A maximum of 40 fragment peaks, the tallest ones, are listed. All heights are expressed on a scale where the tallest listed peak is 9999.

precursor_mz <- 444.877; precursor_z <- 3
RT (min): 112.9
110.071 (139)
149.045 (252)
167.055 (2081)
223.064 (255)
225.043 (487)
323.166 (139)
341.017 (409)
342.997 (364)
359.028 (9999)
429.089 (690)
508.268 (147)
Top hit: C[Carbamidomethyl]EGLDLHFWR
Estimated probability: 60%
Also possible: nothing close
Peak identities: 110.071 (Imm-H); 323.166 (y4++); 508.268 (y3)

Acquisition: Source species: Caenorhabditis elegans. Sample details: material: whole animals, neuronal proteins labelled by TurboID; genotype: pan-neuronal pkc-1(A160E) gain of function; pan-neuronal TurboID; time: young adult; extract: streptavidin-enriched proteins, total peptides. Enzyme used for proteolysis: trypsin. Instrument and fragmentation method: Q Exactive HF, HCD.